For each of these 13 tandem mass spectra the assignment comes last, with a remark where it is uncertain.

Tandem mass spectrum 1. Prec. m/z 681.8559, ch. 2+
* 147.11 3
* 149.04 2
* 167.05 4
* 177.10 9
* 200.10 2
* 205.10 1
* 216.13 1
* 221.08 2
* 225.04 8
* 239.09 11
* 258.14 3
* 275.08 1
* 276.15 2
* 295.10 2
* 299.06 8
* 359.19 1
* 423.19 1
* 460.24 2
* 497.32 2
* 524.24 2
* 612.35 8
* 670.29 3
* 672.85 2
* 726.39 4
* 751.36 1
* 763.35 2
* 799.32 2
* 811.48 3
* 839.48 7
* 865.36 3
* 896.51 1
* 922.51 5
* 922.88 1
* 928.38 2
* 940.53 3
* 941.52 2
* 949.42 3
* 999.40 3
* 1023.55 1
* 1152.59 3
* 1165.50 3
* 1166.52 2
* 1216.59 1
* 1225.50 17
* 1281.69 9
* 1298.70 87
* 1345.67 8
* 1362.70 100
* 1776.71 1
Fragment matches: 147.11 y1 +K, 276.15 y2 +E, 423.19 y3 +M[+15.9949], 524.24 y4 +T, 751.36 y6 +NL, 497.32 b4, 612.35 b5 +D, 726.39 b6 +N, 839.48 b7 +L, 940.53 b8 +T, 1216.59 b10 +M[+15.9949]E, 258.14 y2-H2O, 359.19 y3-CH4SO, 460.24 y4-CH4SO, 922.51 b8-H2O, 1023.55 b9-CH4SO, 811.48 a7, 672.85 precursor-H2O^2, 1362.70 precursor
Putative IDs:
1) RQVLDNLTM[+15.9949]EK, fairly confident
Calculated mass: 1361.6973 Da | Bond coverage: 7 of 10 | Observed mass: 1361.697 Da | Stretches of unproven order: R1-L4

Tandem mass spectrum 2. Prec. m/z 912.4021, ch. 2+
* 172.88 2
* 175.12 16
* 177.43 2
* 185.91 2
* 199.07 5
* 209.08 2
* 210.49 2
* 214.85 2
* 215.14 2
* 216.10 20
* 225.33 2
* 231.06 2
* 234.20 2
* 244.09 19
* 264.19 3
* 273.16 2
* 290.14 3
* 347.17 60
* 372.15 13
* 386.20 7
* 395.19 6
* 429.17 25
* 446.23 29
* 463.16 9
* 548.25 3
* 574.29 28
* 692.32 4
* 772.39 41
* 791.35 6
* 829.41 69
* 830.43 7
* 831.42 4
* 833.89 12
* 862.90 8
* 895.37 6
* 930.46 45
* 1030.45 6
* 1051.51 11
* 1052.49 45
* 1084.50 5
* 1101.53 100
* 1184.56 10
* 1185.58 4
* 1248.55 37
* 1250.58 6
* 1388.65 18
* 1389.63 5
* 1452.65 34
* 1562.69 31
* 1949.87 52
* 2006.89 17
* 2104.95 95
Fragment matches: 175.12 y1 +R, 290.14 y2 +D, 347.17 y3 +G, 446.23 y4 +V, 574.29 y6 +GA, 772.39 y8 +PT, 829.41 y9 +G, 930.46 y10 +T, 1101.53 y12 +GN, 1248.55 y13 +M[+15.9949], 1452.65 y15 +GF, 244.09 b2 +[+57.0215]-GE, 372.15 b3 +Q, 429.17 b4 +G, 1084.50 y12-NH3, 1184.56 y13-CH4SO, 1388.65 y15-CH4SO, 1562.69 y16-H2O, 216.10 a2
Putative IDs:
1) [+57.0215]-GEQGFM[+15.9949]GNTGPTGAVGDR, leaning
2) GE[+57.0215]QGFM[+15.9949]GNTGPTGAVGDR, doubtful
Observed mass: 1822.790 Da

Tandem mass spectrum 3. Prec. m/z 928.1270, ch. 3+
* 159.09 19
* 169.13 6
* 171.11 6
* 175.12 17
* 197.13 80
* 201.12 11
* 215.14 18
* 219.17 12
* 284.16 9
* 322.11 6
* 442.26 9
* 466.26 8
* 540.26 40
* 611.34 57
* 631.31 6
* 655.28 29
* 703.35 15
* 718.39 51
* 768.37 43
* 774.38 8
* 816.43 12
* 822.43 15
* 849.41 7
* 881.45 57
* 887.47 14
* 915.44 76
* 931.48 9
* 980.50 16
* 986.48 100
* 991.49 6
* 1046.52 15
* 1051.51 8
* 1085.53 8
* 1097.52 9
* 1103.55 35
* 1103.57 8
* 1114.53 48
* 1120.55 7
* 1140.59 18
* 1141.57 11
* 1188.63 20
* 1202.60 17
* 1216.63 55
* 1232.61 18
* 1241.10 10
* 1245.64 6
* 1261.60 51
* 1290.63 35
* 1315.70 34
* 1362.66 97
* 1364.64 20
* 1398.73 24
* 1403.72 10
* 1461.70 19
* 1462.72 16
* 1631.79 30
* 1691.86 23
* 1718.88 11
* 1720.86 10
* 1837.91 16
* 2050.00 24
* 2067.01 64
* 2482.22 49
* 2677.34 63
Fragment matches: 175.12 y1 +R, 540.26 y4 +FMS, 655.28 y5 +D, 768.37 y6 +I, 915.44 y7 +F, 986.48 y8 +A, 1114.53 y9 +Q, 1261.60 y10 +F, 631.31 y10^2, 1362.66 y11 +T, 1461.70 y12 +V, 1631.79 y14 +GL, 816.43 y14^2, 1718.88 y15 +S, 2067.01 y18 +PNH, 1241.10 y22^2, 171.11 b1 +[+57.0215]-I, 1097.52 y9-NH3, 1837.91 y16-H2O, 2050.00 y18-NH3, 1232.61 y22-NH3^2, 1046.52 b9-H2O, 1403.72 b13-NH3, 201.12 internal SL
Putative IDs:
1) [+57.0215]-IMSLVDPNHSGLVTFQAFIDFMSR, leaning
2) IMSLVDPNH[+57.0215]SGLVTFQAFIDFMSR, doubtful
Observed mass: 2781.359 Da

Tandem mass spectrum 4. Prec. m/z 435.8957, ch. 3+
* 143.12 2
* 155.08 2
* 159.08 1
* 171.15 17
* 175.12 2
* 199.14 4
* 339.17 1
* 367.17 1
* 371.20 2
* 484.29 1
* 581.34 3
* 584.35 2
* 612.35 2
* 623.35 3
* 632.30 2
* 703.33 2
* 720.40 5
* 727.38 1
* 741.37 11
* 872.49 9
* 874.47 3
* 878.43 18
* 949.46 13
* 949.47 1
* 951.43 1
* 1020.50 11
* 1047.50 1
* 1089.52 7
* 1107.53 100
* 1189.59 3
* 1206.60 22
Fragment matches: 175.12 y1 +R, 951.43 y8, 1107.53 y9 +R, 1206.60 y10 +V, 199.14 b2 +VV, 612.35 b6, 1089.52 y9-H2O, 171.15 a2
Putative IDs:
1) VVRGE[+14.0157]GMPQYR, leaning
2) VVR[+14.0157]GEGMPQYR, doubtful
Observed mass: 1304.665 Da

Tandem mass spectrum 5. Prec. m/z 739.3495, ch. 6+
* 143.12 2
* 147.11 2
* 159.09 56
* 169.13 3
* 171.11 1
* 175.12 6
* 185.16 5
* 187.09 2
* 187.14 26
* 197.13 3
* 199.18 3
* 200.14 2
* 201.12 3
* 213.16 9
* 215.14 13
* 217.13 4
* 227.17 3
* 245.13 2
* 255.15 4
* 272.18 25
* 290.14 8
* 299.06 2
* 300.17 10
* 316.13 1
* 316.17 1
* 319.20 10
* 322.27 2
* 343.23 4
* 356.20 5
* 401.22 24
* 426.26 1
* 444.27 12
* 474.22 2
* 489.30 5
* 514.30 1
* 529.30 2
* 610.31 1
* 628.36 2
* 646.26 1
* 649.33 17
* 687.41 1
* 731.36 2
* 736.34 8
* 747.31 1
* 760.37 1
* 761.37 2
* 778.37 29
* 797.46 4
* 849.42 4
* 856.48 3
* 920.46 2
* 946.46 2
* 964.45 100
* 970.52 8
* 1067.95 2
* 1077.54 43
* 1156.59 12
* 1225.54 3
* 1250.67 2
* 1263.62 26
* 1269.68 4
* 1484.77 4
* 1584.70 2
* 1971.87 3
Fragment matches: 175.12 y1 +R, 290.14 y2 +D, 760.37 y6, 1584.70 y12, 1971.87 y15 +C[+57.0215]NI, 1067.95 y16^2 +Y, 1225.54 y19^2 +PFA, 736.34 b7, 849.42 b8 +L, 920.46 b9 +A
Putative IDs:
1) AHNQDLGLAGSC[+57.0215]LPVFSTLPFAYC[+57.0215]NIHQVC[+57.0215]HYAQRN[+0.9840]DR, fairly confident
Calculated mass: 4430.0532 Da | Bond coverage: 10 of 37 | Observed mass: 4430.053 Da | Stretches of unproven order: A1-G7, G10-L19, P20-A22, C24-I26, H27-Y32, A33-N36

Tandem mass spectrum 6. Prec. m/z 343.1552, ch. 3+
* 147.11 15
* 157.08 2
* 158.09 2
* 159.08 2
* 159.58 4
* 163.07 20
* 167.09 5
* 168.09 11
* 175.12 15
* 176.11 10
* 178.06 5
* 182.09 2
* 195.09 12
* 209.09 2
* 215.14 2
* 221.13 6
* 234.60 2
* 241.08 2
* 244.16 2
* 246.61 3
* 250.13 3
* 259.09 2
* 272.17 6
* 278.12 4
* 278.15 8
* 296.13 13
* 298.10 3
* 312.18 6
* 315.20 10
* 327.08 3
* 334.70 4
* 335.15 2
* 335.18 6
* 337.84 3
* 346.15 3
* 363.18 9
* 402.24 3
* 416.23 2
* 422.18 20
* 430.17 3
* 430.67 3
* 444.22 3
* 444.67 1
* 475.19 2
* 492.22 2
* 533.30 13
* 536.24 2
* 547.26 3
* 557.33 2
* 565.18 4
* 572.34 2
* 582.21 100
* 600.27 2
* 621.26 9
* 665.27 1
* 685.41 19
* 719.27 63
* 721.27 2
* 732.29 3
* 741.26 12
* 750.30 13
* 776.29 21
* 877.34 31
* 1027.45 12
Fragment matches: 147.11 y1 +K, 278.15 y2 +M, 536.24 y4 +EE, 665.27 y5 +E, 363.18 b3 +KN[-17.0265]H, 182.09 b3^2, 492.22 b4 +E, 246.61 b4^2, 621.26 b5 +E, 750.30 b6 +E, 209.09 b2-NH3, 346.15 b3-NH3, 475.19 b4-NH3, 732.29 b6-H2O, 335.18 a3, 1027.45 precursor
Putative IDs:
1) KN[-17.0265]HEEEMK, tentative
Observed mass: 1026.444 Da

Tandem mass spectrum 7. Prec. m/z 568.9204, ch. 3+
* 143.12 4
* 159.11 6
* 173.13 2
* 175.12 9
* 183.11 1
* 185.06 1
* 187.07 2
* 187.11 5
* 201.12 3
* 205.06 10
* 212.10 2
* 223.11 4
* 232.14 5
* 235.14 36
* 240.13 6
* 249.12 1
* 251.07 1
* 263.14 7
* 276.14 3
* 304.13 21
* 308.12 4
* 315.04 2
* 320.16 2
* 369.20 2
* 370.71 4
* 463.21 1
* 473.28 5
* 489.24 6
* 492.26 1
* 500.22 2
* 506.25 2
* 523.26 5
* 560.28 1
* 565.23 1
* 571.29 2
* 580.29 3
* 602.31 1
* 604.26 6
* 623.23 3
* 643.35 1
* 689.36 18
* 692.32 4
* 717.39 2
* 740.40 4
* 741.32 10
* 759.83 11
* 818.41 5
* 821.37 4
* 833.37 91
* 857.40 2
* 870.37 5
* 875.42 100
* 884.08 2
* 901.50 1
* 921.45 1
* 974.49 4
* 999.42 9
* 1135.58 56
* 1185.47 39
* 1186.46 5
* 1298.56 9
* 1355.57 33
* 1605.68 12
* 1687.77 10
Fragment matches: 175.12 y1 +R, 232.14 y2 +G, 489.24 y4 +QE, 604.26 y5 +D, 741.32 y6 +H, 870.37 y7 +E, 999.42 y8 +E, 1185.47 y10 +GD[+14.0157], 1298.56 y11 +I, 1355.57 y12 +G, 759.83 y13^2 +Y, 1605.68 y14 +S, 187.11 b2 +VS, 159.11 a2, 308.12 internal SYG
Putative IDs:
1) VSYGIGD[+14.0157]EEHDQEGR, tentative
2) VSYGIGDE[+14.0157]EHDQEGR, doubtful
3) VSYGIGDEE[+14.0157]HDQEGR, doubtful
Observed mass: 1703.739 Da

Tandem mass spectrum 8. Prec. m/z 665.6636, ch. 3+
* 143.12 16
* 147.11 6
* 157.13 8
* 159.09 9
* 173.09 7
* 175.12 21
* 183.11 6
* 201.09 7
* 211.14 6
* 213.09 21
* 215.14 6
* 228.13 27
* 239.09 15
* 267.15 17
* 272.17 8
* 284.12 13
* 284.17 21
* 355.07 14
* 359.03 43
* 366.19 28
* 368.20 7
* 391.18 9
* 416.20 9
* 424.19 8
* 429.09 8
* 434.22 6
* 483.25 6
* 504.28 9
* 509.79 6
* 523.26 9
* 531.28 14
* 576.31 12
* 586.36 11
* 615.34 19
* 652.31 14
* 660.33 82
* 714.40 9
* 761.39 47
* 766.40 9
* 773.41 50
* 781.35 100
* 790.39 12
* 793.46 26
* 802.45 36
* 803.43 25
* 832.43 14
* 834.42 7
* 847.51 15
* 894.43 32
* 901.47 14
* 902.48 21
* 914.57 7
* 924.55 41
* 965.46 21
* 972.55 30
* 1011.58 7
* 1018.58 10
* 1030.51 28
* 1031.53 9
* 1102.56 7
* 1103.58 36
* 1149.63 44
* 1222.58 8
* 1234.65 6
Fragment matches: no assignments
Putative IDs: not identified
Observed mass: 1993.969 Da

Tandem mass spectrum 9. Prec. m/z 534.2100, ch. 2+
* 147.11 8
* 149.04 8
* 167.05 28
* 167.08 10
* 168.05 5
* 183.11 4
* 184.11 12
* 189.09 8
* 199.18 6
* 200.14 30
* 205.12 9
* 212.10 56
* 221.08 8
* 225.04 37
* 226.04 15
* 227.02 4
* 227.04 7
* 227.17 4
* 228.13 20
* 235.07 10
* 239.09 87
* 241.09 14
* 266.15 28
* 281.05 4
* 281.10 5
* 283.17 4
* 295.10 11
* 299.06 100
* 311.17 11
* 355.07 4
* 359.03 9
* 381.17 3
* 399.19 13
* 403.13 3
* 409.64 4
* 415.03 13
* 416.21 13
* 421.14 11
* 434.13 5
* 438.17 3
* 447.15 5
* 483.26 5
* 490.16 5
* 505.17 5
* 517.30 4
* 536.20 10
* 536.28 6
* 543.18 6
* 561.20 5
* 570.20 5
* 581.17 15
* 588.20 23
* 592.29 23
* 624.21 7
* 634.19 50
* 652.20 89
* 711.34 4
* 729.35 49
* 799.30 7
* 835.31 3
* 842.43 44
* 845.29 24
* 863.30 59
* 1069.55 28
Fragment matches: 205.12 y2 +VS, 416.21 y4 +PN, 235.07 b2 +M[+15.9949]S, 421.14 b4 +GE, 581.17 b5 +C[+57.0215], 652.20 b6 +A, 863.30 b8 +PN, 399.19 y4-NH3, 403.13 b4-H2O, 588.20 b6-CH4SO, 634.19 b6-H2O, 799.30 b8-CH4SO, 845.29 b8-H2O, 624.21 a6, 835.31 a8, 311.17 internal PNV, 434.13 internal SGEC[+57.0215]
Putative IDs:
1) M[+15.9949]SGEC[+57.0215]APNVS, confident
Calculated mass: 1066.4059 Da | Bond coverage: 5 of 9 | Observed mass: 1066.405 Da | Stretches of unproven order: M1-S2, G3-E4, P7-N8, V9-S10

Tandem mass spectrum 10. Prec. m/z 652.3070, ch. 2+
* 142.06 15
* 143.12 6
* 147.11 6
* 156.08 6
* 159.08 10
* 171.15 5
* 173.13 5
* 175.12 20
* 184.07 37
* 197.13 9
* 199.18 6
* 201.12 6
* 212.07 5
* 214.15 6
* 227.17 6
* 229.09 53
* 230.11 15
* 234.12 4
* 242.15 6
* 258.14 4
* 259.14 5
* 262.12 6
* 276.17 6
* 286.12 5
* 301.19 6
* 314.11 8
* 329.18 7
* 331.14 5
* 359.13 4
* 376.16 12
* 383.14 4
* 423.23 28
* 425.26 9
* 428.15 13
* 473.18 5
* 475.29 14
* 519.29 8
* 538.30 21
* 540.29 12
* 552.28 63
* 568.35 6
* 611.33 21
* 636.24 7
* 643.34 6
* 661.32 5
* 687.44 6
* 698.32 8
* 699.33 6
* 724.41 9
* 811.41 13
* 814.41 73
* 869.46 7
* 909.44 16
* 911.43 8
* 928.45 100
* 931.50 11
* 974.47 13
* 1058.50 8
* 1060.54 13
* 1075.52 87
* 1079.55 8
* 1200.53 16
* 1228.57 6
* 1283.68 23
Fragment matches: 175.12 y1 +R, 276.17 y2 +T, 423.23 y3 +F, 552.28 y4 +E, 814.41 y6 +YV, 928.45 y7 +N, 1075.52 y8 +F, 229.09 b2 +[+57.0215]-GN, 376.16 b3 +F, 259.14 y2-NH3, 911.43 y7-NH3, 1058.50 y8-NH3, 212.07 b2-NH3, 359.13 b3-NH3, 473.18 b4-NH3, 636.24 b5-NH3, 234.12 internal NF-CO, 262.12 internal NF
Putative IDs:
1) [+57.0215]-GNFNYVEFTR, tentative
Observed mass: 1302.599 Da

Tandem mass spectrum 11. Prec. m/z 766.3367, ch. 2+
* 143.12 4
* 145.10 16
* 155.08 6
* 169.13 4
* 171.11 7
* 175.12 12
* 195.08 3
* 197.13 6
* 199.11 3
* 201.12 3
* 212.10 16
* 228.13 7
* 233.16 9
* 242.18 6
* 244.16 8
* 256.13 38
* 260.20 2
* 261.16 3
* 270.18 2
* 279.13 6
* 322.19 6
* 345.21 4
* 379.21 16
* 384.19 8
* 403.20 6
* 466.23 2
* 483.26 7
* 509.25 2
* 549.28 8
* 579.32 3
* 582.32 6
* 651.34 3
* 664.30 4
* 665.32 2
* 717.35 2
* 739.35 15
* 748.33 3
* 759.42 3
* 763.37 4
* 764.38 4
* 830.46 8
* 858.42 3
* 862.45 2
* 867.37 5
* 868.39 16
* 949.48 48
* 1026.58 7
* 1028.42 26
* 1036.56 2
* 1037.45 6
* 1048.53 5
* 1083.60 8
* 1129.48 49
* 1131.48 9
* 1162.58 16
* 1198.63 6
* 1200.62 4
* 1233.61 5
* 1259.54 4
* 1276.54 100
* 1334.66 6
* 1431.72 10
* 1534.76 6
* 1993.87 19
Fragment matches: 175.12 y1 +R, 322.19 y2 +F, 379.21 y3 +G, 579.32 y5 +SI, 739.35 y6 +C[+57.0215], 868.39 y7 +E, 1028.42 y8 +C[+57.0215], 1129.48 y9 +T, 1276.54 y10 +F, 256.13 b2 +[+26.0157]-TQ, 403.20 b3 +F, 228.13 a2, 143.12 internal IG-CO, 171.11 internal IG, 201.12 internal SI
Putative IDs:
1) [+26.0157]-TQFTC[+57.0215]EC[+57.0215]SIGFR, leaning
Observed mass: 1530.659 Da

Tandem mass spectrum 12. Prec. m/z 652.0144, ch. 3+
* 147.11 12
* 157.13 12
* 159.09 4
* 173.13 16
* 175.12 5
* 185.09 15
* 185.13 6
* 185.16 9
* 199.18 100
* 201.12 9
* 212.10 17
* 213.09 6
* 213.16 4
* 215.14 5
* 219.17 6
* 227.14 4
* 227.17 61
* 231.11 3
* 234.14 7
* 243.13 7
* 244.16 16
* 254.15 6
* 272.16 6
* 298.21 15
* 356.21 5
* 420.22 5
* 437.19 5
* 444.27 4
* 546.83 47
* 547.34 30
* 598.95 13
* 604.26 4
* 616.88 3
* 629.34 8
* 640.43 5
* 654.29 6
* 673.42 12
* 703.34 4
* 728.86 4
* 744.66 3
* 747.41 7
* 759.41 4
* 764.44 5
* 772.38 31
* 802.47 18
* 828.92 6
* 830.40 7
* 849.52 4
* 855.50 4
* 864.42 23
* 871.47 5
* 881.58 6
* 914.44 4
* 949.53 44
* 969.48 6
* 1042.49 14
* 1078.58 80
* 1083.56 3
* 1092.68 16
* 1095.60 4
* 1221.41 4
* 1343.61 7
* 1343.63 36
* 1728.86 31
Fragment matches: 147.11 y1 +K, 234.14 y2 +S, 420.22 y3 +W, 1042.49 y8, 1343.63 y11 +DSV, 728.86 y12^2 +I, 772.38 y13^2 +S, 828.92 y14^2 +L, 864.42 y15^2 +A, 227.17 b2 +LI, 298.21 b3 +A, 199.18 a2, 254.15 internal ALS-H2O, 272.16 internal ALS, 159.09 imm. W
Putative IDs:
1) LIALSIDSVEDH[+57.0215]LAWSK, leaning
2) LIALSIDSVE[+57.0215]DHLAWSK, doubtful
Observed mass: 1953.021 Da

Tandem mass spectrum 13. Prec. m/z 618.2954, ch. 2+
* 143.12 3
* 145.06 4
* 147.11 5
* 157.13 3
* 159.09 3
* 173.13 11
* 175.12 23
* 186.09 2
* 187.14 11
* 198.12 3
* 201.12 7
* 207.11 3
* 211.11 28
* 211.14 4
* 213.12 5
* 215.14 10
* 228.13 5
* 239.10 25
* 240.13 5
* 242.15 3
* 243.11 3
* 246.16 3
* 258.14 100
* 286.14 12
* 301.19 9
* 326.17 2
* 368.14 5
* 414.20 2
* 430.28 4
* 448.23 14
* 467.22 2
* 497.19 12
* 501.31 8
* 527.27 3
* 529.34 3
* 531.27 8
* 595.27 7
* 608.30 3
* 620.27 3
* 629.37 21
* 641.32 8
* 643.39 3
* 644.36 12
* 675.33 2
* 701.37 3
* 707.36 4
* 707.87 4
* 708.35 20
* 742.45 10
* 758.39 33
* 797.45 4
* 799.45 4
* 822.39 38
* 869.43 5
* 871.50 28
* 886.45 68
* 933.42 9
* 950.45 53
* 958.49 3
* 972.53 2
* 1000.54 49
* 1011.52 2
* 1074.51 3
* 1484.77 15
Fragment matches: 175.12 y1 +R, 448.23 y3 +SW, 595.27 y4 +M[+15.9949], 708.35 y5 +L, 822.39 y6 +N, 950.45 y7 +Q, 286.14 b2 +[+57.0215]-DL, 414.20 b3 +Q, 641.32 b5 +NL, 531.27 y4-CH4SO, 886.45 y7-CH4SO, 933.42 y7-NH3, 145.06 a1, 258.14 a2, 159.09 imm. W
Putative IDs:
1) [+57.0215]-DLQNLM[+15.9949]SWR, leaning
Observed mass: 1234.576 Da

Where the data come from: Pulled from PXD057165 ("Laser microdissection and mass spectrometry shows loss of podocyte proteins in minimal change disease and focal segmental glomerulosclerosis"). Taxon: Homo sapiens. The sample was digested using trypsin. Data acquired on Q Exactive.